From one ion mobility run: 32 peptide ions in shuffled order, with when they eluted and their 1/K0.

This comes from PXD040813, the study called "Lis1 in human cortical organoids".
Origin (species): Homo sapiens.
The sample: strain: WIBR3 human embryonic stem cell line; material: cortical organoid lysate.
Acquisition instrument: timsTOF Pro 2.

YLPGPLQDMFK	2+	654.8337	69.0	0.906
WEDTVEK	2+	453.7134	14.2	0.792
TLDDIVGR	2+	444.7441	31.5	0.770
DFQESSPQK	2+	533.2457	10.2	0.815
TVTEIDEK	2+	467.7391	11.0	0.789
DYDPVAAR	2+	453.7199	20.5	0.786
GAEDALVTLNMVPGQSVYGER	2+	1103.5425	67.9	1.150
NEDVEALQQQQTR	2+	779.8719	21.6	0.965
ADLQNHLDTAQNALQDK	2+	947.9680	35.1	1.098
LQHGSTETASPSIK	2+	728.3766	10.4	0.968
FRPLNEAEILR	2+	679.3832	45.6	0.946
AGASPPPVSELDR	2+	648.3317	31.8	0.899
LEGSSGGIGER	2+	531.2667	11.0	0.829
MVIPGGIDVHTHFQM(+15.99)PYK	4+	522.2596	54.8	0.777
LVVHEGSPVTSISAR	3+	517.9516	32.4	0.729
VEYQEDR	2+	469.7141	6.5	0.779
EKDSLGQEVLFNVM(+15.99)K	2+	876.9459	40.1	1.036
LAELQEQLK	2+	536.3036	31.3	0.843
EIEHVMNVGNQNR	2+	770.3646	20.5	0.979
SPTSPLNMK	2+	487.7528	22.6	0.804
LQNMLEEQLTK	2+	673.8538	45.6	0.930
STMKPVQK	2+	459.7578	2.4	0.786
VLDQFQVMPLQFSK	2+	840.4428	71.4	1.031
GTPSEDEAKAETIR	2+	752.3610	16.0	0.979
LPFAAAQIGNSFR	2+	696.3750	57.7	0.954
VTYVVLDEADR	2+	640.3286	42.8	0.907
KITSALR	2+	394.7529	6.7	0.746
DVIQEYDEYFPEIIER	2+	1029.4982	82.9	1.109
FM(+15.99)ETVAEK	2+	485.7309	12.5	0.807
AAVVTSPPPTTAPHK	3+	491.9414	17.4	0.795
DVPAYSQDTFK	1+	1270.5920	35.3	1.527
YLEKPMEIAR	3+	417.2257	28.2	0.782